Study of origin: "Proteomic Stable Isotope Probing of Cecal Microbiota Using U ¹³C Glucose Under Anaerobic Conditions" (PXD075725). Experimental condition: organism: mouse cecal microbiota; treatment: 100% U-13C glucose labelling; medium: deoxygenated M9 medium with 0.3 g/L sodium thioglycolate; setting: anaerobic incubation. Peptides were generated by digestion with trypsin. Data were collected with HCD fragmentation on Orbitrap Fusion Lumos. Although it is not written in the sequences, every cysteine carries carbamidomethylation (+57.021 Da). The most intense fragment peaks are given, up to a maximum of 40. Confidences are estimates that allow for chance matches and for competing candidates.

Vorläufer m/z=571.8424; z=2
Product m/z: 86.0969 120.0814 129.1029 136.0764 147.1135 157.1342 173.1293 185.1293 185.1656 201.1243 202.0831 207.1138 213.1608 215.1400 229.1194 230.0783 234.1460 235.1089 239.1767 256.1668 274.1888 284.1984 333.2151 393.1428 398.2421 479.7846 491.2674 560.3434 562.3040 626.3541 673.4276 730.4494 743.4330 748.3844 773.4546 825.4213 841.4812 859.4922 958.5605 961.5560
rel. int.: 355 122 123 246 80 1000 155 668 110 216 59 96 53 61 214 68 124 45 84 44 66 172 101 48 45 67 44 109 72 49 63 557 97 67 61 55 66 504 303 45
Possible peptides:
#1 ALVEGINIVSK	high, 99%
Modified residues: none
Error: -0.4 ppm
Intensity explained: 76%
Order not fixed by the main ion series: A1-L2, N7-I8
Fragment annotation: {"157.1342": "a2", "185.1293": "b2", "730.4494": "y7", "859.4922": "y8", "86.0969": "imm. L/I", "958.5605": "y9", "201.1243": "VE-CO internal", "229.1194": "VE internal", "284.1984": "b3", "234.1460": "y2", "129.1029": "y1-H2O", "185.1656": "LV-CO internal", "560.3434": "y5", "333.2151": "y3", "147.1135": "y1", "479.7846": "y9^2+", "841.4812": "y8-H2O", "673.4276": "y6", "213.1608": "LV internal", "398.2421": "GINI internal"}